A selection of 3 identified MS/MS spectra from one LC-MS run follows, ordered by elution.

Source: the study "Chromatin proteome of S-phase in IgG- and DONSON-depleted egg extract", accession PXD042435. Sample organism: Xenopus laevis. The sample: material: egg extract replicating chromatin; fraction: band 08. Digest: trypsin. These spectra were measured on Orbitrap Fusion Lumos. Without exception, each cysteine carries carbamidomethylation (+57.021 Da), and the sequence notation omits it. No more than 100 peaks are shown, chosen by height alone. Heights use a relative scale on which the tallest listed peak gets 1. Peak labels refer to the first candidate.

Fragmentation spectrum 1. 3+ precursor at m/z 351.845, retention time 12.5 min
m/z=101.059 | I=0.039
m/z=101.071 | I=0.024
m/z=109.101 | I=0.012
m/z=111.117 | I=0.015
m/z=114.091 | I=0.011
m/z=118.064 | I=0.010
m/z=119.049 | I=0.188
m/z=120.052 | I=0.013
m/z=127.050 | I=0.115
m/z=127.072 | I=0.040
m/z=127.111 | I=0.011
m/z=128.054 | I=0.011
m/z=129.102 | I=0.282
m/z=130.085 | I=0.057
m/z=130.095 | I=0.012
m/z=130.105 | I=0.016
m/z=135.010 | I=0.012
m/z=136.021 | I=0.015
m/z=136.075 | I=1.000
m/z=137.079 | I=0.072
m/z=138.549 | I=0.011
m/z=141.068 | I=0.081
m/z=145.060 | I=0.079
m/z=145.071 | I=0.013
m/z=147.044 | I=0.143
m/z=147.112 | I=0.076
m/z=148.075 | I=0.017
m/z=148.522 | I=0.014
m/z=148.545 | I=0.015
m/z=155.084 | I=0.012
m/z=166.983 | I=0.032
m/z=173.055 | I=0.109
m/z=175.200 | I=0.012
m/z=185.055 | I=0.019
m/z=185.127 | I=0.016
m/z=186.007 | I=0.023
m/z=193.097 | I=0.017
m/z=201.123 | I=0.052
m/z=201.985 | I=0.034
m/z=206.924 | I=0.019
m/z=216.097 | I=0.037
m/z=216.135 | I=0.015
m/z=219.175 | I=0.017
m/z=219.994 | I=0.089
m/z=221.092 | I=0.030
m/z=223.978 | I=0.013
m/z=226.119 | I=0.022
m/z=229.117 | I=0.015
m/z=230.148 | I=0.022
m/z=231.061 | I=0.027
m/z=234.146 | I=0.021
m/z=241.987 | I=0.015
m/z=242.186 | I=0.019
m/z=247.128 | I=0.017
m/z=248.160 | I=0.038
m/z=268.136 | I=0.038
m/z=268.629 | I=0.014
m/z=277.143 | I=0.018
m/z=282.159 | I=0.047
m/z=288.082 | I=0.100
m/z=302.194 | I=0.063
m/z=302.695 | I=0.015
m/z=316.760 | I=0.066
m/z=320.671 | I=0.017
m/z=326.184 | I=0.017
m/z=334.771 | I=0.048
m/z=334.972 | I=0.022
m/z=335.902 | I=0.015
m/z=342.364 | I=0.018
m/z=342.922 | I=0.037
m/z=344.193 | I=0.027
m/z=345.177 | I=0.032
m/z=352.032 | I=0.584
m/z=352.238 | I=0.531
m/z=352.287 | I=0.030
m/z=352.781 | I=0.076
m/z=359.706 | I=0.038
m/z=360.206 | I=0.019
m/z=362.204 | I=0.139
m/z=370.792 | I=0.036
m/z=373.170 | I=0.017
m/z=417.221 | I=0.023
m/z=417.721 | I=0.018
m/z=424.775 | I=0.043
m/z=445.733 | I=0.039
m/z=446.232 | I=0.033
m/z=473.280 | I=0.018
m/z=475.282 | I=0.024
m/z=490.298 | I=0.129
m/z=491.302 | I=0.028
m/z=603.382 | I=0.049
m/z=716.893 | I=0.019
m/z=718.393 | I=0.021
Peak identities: y1 +K 147.112; y2 +T 248.160; y3 +N 362.204; y4 +K 490.298; y5 +L 603.382; y5^2 302.194; y6^2 +D 359.706; y7^2 +D 417.221; y8^2 +G 445.733; b2 +YG 221.092; y1-H2O 129.102; y1-NH3 130.085; y2-H2O 230.148; y3-H2O 344.193; y3-NH3 345.177; a2 193.097; int(GD-CO) 145.060; int(GD) 173.055; int(DL-CO) 201.123; int(NT) 216.097; int(DL) 229.117; int(DD) 231.061; int(LK) 242.186; int(GDD) 288.082; imm. Y 136.075; y1-H2O M+1 130.105; imm. Y M+1 137.079; y5^2 M+1 302.695; y6^2 M+1 360.206; y7^2 M+1 417.721; y8^2 M+1 446.232; y4 M+1 491.302
Suggested sequence: YGDDLKNTK
Certainty: firm
Close rivals: none close
Monoisotopic mass: 1052.5138 Da; Explained intensity: 48%

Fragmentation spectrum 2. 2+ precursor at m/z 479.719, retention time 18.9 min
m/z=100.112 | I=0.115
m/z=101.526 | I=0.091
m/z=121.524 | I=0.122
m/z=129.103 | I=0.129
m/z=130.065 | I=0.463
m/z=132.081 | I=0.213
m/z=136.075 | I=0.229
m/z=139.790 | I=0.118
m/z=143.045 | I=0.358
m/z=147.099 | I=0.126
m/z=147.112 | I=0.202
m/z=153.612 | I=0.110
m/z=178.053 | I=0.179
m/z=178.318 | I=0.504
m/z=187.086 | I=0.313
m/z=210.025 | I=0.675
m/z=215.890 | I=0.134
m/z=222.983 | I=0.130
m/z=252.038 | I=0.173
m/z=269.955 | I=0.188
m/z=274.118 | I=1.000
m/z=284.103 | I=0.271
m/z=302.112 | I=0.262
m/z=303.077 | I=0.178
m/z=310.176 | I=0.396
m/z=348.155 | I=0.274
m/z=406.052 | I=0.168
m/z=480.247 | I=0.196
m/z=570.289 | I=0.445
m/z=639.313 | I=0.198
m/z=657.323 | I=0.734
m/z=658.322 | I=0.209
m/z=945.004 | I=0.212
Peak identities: y1 +K 147.112; y2 +Y 310.176; y4 +PY 570.289; y5 +S 657.323; b2 +DW 302.112; y1-H2O 129.103; y5-H2O 639.313; b2-H2O 284.103; a2 274.118; int(SPY) 348.155; imm. Y 136.075; y5 M+1 658.322
Suggested sequence: DWSPYYK
Certainty: good
Close rivals: none close
Monoisotopic mass: 957.4232 Da; Explained intensity: 48%

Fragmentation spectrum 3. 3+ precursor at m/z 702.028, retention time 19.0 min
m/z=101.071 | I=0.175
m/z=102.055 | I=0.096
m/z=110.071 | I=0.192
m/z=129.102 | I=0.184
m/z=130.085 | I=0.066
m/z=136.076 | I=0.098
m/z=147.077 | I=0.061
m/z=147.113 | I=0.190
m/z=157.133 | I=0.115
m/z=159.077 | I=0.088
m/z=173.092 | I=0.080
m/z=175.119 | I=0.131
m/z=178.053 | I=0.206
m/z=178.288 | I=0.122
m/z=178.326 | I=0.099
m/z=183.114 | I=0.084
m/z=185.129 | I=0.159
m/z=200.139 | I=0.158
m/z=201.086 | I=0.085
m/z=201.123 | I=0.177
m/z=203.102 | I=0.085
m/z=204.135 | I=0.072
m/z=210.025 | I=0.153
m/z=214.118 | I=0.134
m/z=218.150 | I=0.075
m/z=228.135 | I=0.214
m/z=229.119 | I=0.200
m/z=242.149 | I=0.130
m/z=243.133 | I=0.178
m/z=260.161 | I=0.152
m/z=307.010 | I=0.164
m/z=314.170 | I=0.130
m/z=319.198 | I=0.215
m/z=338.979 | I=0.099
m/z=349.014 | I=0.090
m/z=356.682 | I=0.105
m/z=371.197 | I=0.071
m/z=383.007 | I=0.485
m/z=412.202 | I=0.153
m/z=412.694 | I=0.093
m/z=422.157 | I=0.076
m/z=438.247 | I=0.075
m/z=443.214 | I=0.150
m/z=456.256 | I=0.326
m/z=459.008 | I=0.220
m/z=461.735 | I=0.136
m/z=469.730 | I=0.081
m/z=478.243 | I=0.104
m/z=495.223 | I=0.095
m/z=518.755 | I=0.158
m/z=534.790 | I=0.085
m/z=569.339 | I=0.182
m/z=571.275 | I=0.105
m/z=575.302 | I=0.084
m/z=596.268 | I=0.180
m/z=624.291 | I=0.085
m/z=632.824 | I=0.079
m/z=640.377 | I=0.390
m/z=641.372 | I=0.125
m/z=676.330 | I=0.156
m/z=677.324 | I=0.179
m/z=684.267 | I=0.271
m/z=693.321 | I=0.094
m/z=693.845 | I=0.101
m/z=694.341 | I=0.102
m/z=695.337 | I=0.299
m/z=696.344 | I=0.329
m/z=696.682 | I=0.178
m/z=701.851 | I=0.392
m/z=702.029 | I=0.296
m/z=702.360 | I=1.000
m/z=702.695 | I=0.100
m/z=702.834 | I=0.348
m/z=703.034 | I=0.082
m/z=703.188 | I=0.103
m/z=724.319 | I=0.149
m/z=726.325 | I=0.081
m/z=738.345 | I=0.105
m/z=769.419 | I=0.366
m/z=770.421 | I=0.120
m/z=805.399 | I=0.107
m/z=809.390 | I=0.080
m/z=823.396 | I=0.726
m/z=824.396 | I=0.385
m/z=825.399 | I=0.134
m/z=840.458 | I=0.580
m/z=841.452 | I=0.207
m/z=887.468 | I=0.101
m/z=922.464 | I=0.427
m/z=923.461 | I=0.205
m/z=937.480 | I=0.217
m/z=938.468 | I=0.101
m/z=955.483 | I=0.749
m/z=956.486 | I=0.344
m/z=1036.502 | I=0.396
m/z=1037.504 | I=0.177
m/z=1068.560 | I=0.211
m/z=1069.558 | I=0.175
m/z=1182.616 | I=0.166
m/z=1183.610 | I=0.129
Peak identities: y1 +K 147.113; y2 +A 218.150; y3 +T 319.198; y4 +H 456.256; y5 +L 569.339; y6 +A 640.377; y7 +E 769.419; y8 +A 840.458; y9 +D 955.483; y9^2 478.243; y10 +L 1068.560; y10^2 534.790; y11 +N 1182.616; b2 +VE 229.119; b4 +EH 495.223; b5 +T 596.268; b6 +V 695.337; b7 +Q 823.396; b7^2 412.202; b8 +V 922.464; b8^2 461.735; b9 +N 1036.502; b9^2 518.755; b10^2 +L 575.302; y1-H2O 129.102; y1-NH3 130.085; y2-H2O 200.139; y4-H2O 438.247; y9-H2O 937.480; y9-NH3^2 469.730; b6-H2O 677.324; b11-NH3^2 624.291; a2 201.123; parent-NH3^3 696.344; parent^3 702.029; int(AL-CO) 157.133; int(TA) 173.092; int(AL) 185.129; int(AE) 201.086; int(VN) 214.118; int(VQ) 228.135; int(EAL) 314.170; imm. Q 101.071; imm. E 102.055; imm. H 110.071; parent-NH3^3 M+1 696.682; y7 M+1 770.421; b7 M+1 824.396; b7 M+2 825.399; b8 M+1 923.461; y9 M+1 956.486; b9 M+1 1037.504; y10 M+1 1069.558; y11 M+1 1183.610
Suggested sequence: VEEHTVQVNLDAEALHTAK
Certainty: firm
Close rivals: none close
Monoisotopic mass: 2103.0596 Da; Explained intensity: 62%